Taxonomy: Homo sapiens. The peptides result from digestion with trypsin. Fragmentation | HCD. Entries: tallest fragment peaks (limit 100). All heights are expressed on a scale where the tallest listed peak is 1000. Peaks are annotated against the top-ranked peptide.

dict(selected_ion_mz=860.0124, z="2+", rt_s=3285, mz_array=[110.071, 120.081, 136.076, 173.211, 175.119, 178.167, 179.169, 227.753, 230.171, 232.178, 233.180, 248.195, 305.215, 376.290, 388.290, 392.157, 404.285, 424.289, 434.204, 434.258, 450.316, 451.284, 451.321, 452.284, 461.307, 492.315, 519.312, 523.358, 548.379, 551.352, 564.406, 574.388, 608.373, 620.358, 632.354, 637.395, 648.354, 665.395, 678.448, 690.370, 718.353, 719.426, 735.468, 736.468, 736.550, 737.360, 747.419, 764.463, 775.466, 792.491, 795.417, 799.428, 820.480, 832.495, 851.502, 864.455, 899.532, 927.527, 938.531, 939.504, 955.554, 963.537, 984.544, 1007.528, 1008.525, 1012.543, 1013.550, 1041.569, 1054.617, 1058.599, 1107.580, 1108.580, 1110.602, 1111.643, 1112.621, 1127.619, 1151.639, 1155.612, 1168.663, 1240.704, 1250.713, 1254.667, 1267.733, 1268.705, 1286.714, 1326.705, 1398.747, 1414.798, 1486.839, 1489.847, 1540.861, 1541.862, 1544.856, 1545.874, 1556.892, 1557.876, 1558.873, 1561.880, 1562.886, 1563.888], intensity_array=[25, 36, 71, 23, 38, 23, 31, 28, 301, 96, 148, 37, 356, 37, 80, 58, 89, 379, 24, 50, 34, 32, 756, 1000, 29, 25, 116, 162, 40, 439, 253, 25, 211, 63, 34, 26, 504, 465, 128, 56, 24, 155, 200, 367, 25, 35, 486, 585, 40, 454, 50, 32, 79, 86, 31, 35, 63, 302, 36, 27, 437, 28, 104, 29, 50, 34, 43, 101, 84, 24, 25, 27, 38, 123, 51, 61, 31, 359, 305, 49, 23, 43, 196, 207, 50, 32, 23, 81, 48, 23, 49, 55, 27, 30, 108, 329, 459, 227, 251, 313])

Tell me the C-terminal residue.
Lysine [K].

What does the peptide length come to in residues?
Number of residues: 11.

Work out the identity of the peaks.
- imm(F), 120.081
- imm(Y), 136.076
- intact tag, 305.215
- internal-YGGN, 392.157
- a1, 424.289
- y1, 451.321
- b1, 452.284
- a2, 523.358
- b2, 551.352
- y2, 564.406
- b3, 608.373
- a4, 637.395
- b4, 665.395
- y3, 678.448
- y4, 735.468
- a5, 736.468
- b5, 764.463
- y5-17, 775.466
- y5, 792.491
- precursor-17^2, 851.502
- a6, 899.532
- b6, 927.527
- y6-17, 938.531
- y6, 955.554
- b7, 984.544
- b8, 1041.569
- y7, 1054.617
- y8, 1111.643
- a9, 1127.619
- y9-17, 1151.639
- b9, 1155.612
- y9, 1168.663
- a10, 1240.704
- y10-17, 1250.713
- y10, 1267.733
- b10, 1268.705

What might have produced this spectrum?
[TMTpro]-FVGGVYGGNIK[TMTpro] (confidence 0.99)

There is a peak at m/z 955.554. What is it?
The annotation at m/z 955.554 is y6, which stands for the last 6 residues (YGGNIK), charge 1+.